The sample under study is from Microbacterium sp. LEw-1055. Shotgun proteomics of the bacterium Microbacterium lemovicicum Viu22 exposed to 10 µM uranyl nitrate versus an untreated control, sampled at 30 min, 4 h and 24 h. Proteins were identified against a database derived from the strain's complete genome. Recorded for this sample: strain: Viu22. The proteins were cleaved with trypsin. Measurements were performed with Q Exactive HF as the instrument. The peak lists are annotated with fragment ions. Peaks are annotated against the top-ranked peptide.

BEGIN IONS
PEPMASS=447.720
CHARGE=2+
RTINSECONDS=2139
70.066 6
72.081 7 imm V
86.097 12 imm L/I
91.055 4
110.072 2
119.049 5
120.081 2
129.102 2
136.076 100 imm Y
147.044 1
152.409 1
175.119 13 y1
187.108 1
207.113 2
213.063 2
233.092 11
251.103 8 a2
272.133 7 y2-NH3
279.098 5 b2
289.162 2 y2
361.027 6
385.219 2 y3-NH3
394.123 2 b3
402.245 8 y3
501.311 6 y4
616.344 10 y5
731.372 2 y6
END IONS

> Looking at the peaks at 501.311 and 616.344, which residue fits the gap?
Here the gap is 115.033, a match for aspartate (D) with its residue mass of 115.027.

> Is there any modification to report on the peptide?
No, none.

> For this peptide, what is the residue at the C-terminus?
Arginine (R)

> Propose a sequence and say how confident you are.
YDDVLNR (confidence 99%)

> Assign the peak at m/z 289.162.
The m/z 289.162 peak is y2, meaning the last 2 residues (NR), charge 1+.

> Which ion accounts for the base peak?
The peak at m/z 136.076 belongs to imm Y, i.e. the immonium ion of tyrosine.

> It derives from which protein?
Protein translocase subunit SecA (secA, A0A147F6V5, Microbacterium testaceum), residues 645 to 651 (not unique: other genes encoding it, 1).